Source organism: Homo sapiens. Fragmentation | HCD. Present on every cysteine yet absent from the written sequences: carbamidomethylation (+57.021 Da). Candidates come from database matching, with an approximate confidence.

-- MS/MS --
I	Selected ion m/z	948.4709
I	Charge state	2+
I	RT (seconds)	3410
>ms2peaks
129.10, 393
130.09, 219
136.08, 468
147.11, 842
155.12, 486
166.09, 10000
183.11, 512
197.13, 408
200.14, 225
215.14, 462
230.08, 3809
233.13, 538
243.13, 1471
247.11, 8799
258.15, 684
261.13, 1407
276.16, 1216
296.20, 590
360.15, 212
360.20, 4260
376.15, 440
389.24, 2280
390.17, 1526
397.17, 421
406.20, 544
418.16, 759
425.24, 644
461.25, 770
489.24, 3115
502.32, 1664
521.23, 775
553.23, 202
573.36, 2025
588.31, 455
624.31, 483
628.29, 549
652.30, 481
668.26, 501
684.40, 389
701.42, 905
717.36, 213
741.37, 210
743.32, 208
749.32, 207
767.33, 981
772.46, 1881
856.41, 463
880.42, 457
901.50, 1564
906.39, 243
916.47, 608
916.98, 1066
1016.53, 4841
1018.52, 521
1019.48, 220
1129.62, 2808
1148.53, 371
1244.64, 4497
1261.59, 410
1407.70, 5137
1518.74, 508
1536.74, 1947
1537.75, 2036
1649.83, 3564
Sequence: VM[Oxidation]LEYDIDEAQALLEK, confident, 99%
Modifications: oxidation on M2 | Calculated mass: 1894.9234 Da | Precursor mass error: +2.0 ppm | Organism: Homo sapiens | Measured neutral mass: 1894.927 Da | Residues whose order the peaks leave open: V1-M2
Assigned peaks: 147.11: y1 | 276.16: y2 | 389.24: y3 | 502.32: y4 | 573.36: y5 | 701.42: y6 | 772.46: y7 | 901.50: y8 | 1016.53: y9 | 1129.62: y10 | 1244.64: y11 | 1407.70: y12 | 1536.74: y13 | 1649.83: y14 | 247.11: b2 | 360.20: b3 | 489.24: b4 | 652.30: b5 | 767.33: b6 | 880.42: b7 | 129.10: y1-H2O | 130.09: y1-NH3 | 258.15: y2-H2O | 684.40: y6-NH3 | 1518.74: y13-H2O | 183.11: b2-CH4SO | 296.20: b3-CH4SO | 425.24: b4-CH4SO | 588.31: b5-CH4SO | 749.32: b6-H2O | 461.25: a4 | 624.31: a5 | 916.47: precursor-CH4SO++ | 215.14: int. LE-CO | 233.13: int. M[Oxidation]L-CO | 243.13: int. LE | 261.13: int. M[Oxidation]L | 390.17: int. M[Oxidation]LE | 406.20: int. LEY | 521.23: int. LEYD | 553.23: int. M[Oxidation]LEY | 136.08: immonium Y | 916.98: precursor-CH4SO++ 13C | 1537.75: y13 13C